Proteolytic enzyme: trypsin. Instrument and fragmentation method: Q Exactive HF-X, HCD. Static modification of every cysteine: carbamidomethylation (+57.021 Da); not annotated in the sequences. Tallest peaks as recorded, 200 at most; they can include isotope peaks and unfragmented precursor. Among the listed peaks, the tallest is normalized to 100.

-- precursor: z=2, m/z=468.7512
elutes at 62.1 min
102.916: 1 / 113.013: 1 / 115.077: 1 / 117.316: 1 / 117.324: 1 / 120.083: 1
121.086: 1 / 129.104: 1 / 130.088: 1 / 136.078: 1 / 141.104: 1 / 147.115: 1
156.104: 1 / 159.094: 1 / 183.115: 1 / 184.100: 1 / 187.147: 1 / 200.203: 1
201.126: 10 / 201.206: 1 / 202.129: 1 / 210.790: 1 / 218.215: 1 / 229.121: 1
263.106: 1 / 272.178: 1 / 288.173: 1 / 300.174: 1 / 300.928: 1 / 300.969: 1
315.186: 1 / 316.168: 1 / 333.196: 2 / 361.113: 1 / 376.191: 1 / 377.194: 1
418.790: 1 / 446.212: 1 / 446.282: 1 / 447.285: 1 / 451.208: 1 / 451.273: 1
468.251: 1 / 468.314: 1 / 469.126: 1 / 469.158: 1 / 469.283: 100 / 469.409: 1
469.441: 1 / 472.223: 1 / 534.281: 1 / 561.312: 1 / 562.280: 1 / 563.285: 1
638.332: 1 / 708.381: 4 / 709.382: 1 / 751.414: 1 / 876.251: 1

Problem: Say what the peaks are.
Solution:
m/z 147.12: y1
m/z 333.20: y2
m/z 446.28: y3
m/z 561.31: y4
m/z 708.38: y5
m/z 229.12: b2
m/z 376.19: b3
m/z 129.10: y1-H2O
m/z 130.09: y1-NH3
m/z 315.19: y2-H2O
m/z 316.17: y2-NH3
m/z 201.13: a2
m/z 263.11: int FD
m/z 272.18: int LW-CO
m/z 300.17: int LW
m/z 120.08: Imm-F
m/z 159.09: Imm-W
m/z 121.09: Imm-F iso1
m/z 202.13: a2 iso1
m/z 377.19: b3 iso1
m/z 447.29: y3 iso1
m/z 709.38: y5 iso1

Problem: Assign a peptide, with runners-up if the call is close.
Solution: DIFDLWK (very high)

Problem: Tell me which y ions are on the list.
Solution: y1, y2, y3, y4 and y5.

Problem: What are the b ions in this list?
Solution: b2 and b3.

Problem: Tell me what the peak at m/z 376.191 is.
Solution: Identity of m/z 376.191: b3 - the first 3 residues (DIF), charge 1+.